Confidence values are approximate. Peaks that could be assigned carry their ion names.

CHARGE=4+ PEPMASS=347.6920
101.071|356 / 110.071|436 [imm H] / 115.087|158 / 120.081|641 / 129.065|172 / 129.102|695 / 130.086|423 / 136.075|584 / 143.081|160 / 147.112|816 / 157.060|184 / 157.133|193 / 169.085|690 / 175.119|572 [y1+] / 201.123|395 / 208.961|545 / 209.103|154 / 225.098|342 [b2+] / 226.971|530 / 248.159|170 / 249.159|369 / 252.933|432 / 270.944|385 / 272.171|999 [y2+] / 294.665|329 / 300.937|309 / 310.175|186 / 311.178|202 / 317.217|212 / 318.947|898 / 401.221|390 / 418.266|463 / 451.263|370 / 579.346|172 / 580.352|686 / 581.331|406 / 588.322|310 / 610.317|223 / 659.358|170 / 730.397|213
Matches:
- SHSLVSHAPSIPR (confidence 90%)
Elemental formula: C60H98N20O18
Intensity explained: 15%
Cleavages seen: 3 of 12
Observed mass: 1386.739 Da

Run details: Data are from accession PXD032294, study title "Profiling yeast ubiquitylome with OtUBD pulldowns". The sample under study is from Saccharomyces cerevisiae. Recorded for this sample: material: whole cell lysate, affinity pulldown eluate; medium: YPD; time: mid-exponential phase. Digested with trypsin. The instrument was Q Exactive.